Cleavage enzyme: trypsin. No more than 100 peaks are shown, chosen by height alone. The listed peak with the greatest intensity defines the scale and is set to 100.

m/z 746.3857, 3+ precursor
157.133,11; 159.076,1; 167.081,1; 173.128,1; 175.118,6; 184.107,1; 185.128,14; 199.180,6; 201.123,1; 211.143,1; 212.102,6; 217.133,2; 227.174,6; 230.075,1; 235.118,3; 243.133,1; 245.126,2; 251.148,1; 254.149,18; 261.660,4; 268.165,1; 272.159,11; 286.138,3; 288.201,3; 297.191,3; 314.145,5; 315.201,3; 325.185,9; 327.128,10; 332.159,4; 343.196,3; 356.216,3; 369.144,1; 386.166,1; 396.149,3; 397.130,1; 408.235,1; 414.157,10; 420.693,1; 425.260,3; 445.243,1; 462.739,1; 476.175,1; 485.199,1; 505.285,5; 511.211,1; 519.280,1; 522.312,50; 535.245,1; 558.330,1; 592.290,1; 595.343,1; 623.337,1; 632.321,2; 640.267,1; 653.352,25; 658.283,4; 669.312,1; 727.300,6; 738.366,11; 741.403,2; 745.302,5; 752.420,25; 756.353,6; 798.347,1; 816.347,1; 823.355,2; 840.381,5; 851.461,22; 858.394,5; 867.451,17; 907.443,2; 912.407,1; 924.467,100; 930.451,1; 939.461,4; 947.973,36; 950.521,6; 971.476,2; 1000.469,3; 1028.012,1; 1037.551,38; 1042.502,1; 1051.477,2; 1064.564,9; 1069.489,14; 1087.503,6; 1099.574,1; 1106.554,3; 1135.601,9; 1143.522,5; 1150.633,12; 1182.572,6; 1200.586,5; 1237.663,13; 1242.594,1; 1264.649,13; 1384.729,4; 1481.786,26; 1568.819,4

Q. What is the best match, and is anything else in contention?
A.
* LASAPNDSPFSLLGDVMPHLR (99%)

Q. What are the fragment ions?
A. 157.133 = a2; 159.076 = int. AS; 173.128 = int. SL-28; 175.118 = y1; 184.107 = int. PN-28; 185.128 = b2; 199.180 = int. LL-28; 201.123 = int. SL; 212.102 = int. PN; 217.133 = int. PF-28; 227.174 = int. LL; 230.075 = int. ND; 235.118 = int. PH; 245.126 = int. PF; 251.148 = int. HL; 254.149 = b3-18; 261.660 = y4^2; 272.159 = b3; 286.138 = int. LGD; 288.201 = y2; 315.201 = a4; 325.185 = b4-18; 327.128 = int. PND; 332.159 = int. SPF; 343.196 = b4; 408.235 = y3-17; 414.157 = int. PNDS; 425.260 = y3; 445.243 = int. PFSL; 462.739 = y8^2; 505.285 = y4-17; 511.211 = int. PNDSP; 519.280 = y9^2; 522.312 = y4; 558.330 = int. PFSLL; 653.352 = y5; 658.283 = int. PNDSPF; 669.312 = b7; 741.403 = y13^2; 752.420 = y6; 756.353 = b8; 867.451 = y7; 907.443 = y8-17; 924.467 = y8; 939.461 = y17-17^2; 947.973 = y17^2; 1000.469 = b10; 1037.551 = y9; 1069.489 = b11-18; 1087.503 = b11; 1150.633 = y10; 1182.572 = b12-18; 1200.586 = b12; 1237.663 = y11; 1384.729 = y12; 1481.786 = y13; 1568.819 = y14

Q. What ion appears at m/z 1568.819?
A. Identity of m/z 1568.819: y14 - the last 14 residues (SPFSLLGDVMPHLR), charge 1+.

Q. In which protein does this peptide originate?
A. Protein ESSENTIAL FOR POTEXVIRUS ACCUMULATION 1 (EXA1, Q9FMM3), residues 584 to 604 (shared; other genes: 4).

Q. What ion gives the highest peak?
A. The ion y8 gives the peak at m/z 924.467; it corresponds to the last 8 residues (GDVMPHLR), charge 1+.

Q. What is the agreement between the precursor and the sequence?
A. +1.9 ppm, based on a calculated m/z of 746.3843.